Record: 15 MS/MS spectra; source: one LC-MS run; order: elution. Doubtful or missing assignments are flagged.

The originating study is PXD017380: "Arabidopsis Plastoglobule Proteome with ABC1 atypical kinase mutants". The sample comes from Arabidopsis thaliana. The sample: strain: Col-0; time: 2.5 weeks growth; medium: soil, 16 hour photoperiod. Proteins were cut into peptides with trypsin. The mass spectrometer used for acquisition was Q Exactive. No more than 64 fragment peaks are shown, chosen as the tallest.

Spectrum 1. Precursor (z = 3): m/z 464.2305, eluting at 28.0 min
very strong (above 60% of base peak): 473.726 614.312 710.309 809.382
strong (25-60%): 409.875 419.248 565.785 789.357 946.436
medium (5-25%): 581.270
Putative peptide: no reliable match

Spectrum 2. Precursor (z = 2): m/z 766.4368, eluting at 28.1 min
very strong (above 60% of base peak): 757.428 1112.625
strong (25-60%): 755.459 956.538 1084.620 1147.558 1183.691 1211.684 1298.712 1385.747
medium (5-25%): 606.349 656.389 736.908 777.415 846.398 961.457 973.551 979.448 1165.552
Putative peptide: RPFAAIVGGSK[Formyl]VSSK - probable, 90%
Annotated peaks: 757.43 prec-H2O²⁺ | 1112.63 b_11 | 1211.68 b_12 | 1183.69 a_12 | 1298.71 b_13 | 956.54 b_10 | 1385.75 b_14 | 755.46 b_7 | 777.42 y_8 | 606.35 b_12²⁺ | 656.39 b_6

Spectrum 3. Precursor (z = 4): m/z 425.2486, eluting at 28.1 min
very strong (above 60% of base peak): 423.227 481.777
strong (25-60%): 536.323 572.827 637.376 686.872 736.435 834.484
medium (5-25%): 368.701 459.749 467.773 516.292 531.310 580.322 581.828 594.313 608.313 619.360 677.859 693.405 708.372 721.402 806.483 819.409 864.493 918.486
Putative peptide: ILVK[Carbamidomethyl]EGHQVTLFTR - possible, 60%; or ILVKEGH[Carbamidomethyl]QVTLFTR - unlikely, 10%; or anything else - unlikely, 30%
These differ only in where the modification sits.
Annotated peaks for the leading candidate: 481.78 b_8²⁺ | 637.38 y_5 | 536.32 y_4 | 572.83 b_10-H2O²⁺ | 736.44 y_6 | 686.87 y_11²⁺ | 834.48 b_7 | 531.31 b_9²⁺ | 864.49 y_7 | 581.83 b_10²⁺ | 677.86 y_11-H2O²⁺ | 594.31 y_10²⁺ | 619.36 y_5-H2O

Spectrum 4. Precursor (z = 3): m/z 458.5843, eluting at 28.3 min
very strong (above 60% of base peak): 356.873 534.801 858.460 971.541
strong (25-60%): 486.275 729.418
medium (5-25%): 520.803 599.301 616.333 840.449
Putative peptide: not identified

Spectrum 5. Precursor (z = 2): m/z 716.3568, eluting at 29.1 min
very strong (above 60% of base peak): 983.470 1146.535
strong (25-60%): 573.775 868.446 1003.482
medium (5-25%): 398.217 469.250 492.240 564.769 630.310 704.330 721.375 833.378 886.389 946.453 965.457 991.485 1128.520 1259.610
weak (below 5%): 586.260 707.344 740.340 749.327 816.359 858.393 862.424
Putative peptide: TALYDFH[Oxidation]VAHGGK - likely, 75%; or anything else - unlikely, 25%
Annotated peaks: 1146.54 y_10 | 983.47 y_9 | 868.45 y_8 | 573.78 y_10²⁺ | 1259.61 y_11 | 398.22 y_4 | 630.31 y_11²⁺ | 721.38 y_7 | 492.24 y_9²⁺ | 965.46 y_9-H2O | 564.77 y_10-H2O²⁺ | 1128.52 y_10-H2O | 469.25 y_5 | 707.34 prec-H2O²⁺

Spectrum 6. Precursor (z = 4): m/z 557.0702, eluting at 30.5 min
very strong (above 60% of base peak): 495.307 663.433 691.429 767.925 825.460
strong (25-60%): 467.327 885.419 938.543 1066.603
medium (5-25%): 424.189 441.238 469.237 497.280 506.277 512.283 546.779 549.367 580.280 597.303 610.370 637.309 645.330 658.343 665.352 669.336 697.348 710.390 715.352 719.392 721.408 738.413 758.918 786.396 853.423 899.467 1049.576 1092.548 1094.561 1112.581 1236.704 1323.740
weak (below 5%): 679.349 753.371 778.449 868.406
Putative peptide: AGRPIPVPNSGIQISQLGH[Carbamidomethyl]VK - likely, 65%; or AGRPIPVPNSGIQISQLGHVK[Carbamidomethyl] - unlikely, 5%; or anything else - unlikely, 30%
These differ only in where the modification sits.
Annotated peaks for the leading candidate: 495.31 b_5 | 767.93 y_14²⁺ | 825.46 y_7 | 691.43 b_7 | 663.43 a_7 | 1066.60 y_9 | 938.54 y_8 | 758.92 y_14-H2O²⁺ | 597.30 PNSGIQ internal | 1049.58 y_9-NH3 | 1323.74 y_12 | 512.28 y_14³⁺ | 610.37 y_5 | 719.39 y_13²⁺ | 497.28 y_4 | 1236.70 y_11 | 721.41 y_6-NH3 | 710.39 y_13-H2O²⁺ | 738.41 y_6

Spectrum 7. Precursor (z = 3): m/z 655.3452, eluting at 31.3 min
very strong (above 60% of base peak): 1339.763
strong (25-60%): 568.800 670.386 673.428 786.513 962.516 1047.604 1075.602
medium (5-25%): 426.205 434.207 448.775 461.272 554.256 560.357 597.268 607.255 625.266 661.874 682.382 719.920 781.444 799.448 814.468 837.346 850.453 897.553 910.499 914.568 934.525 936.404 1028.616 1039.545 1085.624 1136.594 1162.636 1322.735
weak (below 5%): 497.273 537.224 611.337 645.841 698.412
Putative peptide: YTGGM[Oxidation]VPDVNQIIVK[Carbamidomethyl]EK - possible, 60%; or YTGGM[Oxidation]VPDVNQIIVKE[Carbamidomethyl]K - unlikely, 5%; or YTGGM[Oxidation]VPDVNQIIVKEK[Carbamidomethyl] - unlikely, 5%; or anything else - unlikely, 30%
These differ only in where the modification sits.
Annotated peaks for the leading candidate: 1339.76 y_11 | 673.43 y_5 | 670.39 y_11²⁺ | 786.51 y_6 | 461.27 y_3 | 1322.74 y_11-NH3 | 1028.62 y_8 | 625.27 b_6 | 661.87 y_11-NH3²⁺ | 837.35 b_8 | 914.57 y_7 | 554.26 PDVNQ internal | 936.40 b_9 | 719.92 y_12²⁺ | 850.45 y_15²⁺ | 607.26 b_6-H2O | 597.27 a_6 | 897.55 y_7-NH3

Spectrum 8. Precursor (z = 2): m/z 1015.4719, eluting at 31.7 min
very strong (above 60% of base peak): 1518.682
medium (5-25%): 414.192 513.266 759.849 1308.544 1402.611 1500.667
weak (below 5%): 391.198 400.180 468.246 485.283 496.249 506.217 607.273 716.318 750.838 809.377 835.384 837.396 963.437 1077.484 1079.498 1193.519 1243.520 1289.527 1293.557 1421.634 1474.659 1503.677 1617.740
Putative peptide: ADLNVPLDDNQN[Deamidated]ITDDTR - probable, 90%
Annotated peaks: 1500.67 y_13-NH3 | 414.19 b_4 | 1402.61 y_12-H2O | 513.27 b_5 | 1077.48 y_9 | 607.27 y_5 | 835.38 y_7 | 750.84 y_13-NH3²⁺ | 496.25 b_5-NH3 | 391.20 y_3 | 1293.56 b_12-NH3 | 1289.53 y_11-H2O | 506.22 y_4 | 963.44 y_8

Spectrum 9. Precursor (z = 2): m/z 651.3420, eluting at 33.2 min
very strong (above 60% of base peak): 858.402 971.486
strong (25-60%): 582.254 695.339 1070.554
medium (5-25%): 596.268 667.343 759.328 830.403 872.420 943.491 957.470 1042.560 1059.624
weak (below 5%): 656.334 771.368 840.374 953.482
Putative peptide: VTDEHIYLVVN - confident, 99%
Annotated peaks: 971.49 b_8 | 858.40 b_7 | 1070.55 b_9 | 695.34 b_6 | 582.25 b_5 | 943.49 a_8 | 667.34 a_6 | 1042.56 a_9 | 830.40 a_7 | 953.48 b_8-H2O

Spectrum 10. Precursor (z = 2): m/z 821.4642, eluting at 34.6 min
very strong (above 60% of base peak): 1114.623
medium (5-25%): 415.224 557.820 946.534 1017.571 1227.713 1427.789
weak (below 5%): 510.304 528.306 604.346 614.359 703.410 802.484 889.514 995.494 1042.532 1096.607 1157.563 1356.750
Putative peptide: TLAELPAGSVVGTASLR - confident, 99%
Annotated peaks: 1114.62 y_12 | 1227.71 y_13 | 415.22 b_4 | 946.53 y_10 | 1427.79 y_15 | 1017.57 y_11 | 557.82 y_12²⁺ | 1356.75 y_14 | 703.41 y_7 | 1096.61 y_12-H2O | 604.35 y_6 | 889.51 y_9 | 614.36 y_13²⁺ | 802.48 y_8 | 528.31 b_5

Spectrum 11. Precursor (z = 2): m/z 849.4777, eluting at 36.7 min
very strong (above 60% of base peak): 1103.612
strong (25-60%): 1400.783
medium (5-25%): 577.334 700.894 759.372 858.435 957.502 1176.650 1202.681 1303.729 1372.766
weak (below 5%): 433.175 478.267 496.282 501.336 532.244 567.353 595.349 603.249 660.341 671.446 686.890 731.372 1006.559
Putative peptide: SPLPTVPGYDVAGVVVK - probable, 90%
Annotated peaks: 1103.61 y_11 | 1400.78 y_14 | 1303.73 y_13 | 1202.68 y_12 | 700.89 y_14²⁺ | 577.33 b_6-H2O | 433.18 PGYD internal | 595.35 b_6 | 1006.56 y_10 | 671.45 y_7 | 501.34 y_5 | 567.35 a_6 | 532.24 PGYDV internal | 478.27 b_5-H2O | 496.28 b_5

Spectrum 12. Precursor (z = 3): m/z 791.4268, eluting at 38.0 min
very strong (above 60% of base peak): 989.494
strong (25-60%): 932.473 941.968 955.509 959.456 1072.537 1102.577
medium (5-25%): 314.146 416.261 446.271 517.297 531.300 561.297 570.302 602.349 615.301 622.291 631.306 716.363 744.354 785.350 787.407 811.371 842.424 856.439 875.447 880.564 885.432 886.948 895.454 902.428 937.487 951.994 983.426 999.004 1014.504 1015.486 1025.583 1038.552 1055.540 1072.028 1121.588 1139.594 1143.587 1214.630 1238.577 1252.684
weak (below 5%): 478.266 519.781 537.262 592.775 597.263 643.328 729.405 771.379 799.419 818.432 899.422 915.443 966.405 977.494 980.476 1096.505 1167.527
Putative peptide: LAELSEK[Formyl]GVTTIIGGGDSVAAVEK - possible, 40%; or anything else - possible, 60%
Annotated peaks: 989.49 y_11 | 1102.58 y_12 | 932.47 y_10 | 955.51 b_9 | 1121.59 y_23-NH3²⁺ | 1139.59 b_11-H2O | 856.44 b_8 | 1252.68 b_12-H2O | 517.30 y_5 | 875.45 y_9 | 570.30 b_11-H2O²⁺ | 937.49 b_9-H2O | 1038.55 b_10-H2O | 643.33 b_6 | 799.42 b_7 | 818.43 y_8 | 915.44 y_10-NH3 | 478.27 b_9²⁺ | 519.78 b_10-H2O²⁺

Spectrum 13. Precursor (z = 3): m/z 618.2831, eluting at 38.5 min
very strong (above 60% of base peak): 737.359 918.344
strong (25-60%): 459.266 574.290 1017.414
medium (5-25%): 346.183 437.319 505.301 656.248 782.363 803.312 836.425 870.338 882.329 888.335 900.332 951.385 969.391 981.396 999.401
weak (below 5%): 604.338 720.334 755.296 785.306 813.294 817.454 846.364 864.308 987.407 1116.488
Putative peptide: SSLSAEGFDVVYDINGR + an aluminium ion in place of three protons (+23.958 Da) (site open) - probable, 90%
Annotated peaks: 737.36 y_6 | 918.34 b_9 | 574.29 y_5 | 459.27 y_4 | 1017.41 b_10 | 836.43 y_7 | 900.33 b_9-H2O | 999.40 b_10-H2O | 803.31 b_8 | 346.18 y_3 | 656.25 b_7 | 1116.49 b_11 | 785.31 b_8-H2O | 720.33 y_6-NH3

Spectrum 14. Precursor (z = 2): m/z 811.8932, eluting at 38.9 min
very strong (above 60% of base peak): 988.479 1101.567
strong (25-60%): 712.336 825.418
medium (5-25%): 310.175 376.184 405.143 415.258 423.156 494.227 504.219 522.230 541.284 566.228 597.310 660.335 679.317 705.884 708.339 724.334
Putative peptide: GYSDVLYLDC[Propionamide]IYK - likely, 75%; or anything else - unlikely, 25%
Annotated peaks: 988.48 y_7 | 1101.57 y_8 | 825.42 y_6 | 712.34 y_5 | 597.31 y_4 | 423.16 b_4 | 310.18 y_2 | 405.14 b_4-H2O | 504.22 b_5-H2O | 566.23 YLDC[Propionamide] internal

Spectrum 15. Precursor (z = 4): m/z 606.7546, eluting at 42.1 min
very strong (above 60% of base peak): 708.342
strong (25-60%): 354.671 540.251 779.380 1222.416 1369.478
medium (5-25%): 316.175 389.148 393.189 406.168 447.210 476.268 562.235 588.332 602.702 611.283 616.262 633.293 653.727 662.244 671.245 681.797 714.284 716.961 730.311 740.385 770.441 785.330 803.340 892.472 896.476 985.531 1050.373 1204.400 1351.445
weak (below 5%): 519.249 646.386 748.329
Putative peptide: QYNLDNMM[Oxidation]DGFYIAPAFMDK with an aluminium ion in place of three protons (+23.958 Da); the site is not settled - possible, 45%; or QYNLDNM[Oxidation]MDGFYIAPAFMDK with an aluminium ion in place of three protons (+23.958 Da); the site is not settled - possible, 45%
These differ only in where the modification sits.
Annotated peaks for the leading candidate: 708.34 y_6 | 1222.42 b_10 | 354.67 y_6²⁺ | 1369.48 b_11 | 779.38 y_7 | 540.25 y_4 | 1204.40 b_10-H2O | 611.28 y_5 | 1351.45 b_11-H2O | 562.24 PAFMD internal | 1050.37 b_8 | 389.15 b_3-NH3 | 406.17 b_3 | 892.47 y_8 | 447.21 PAFM internal | 519.25 b_4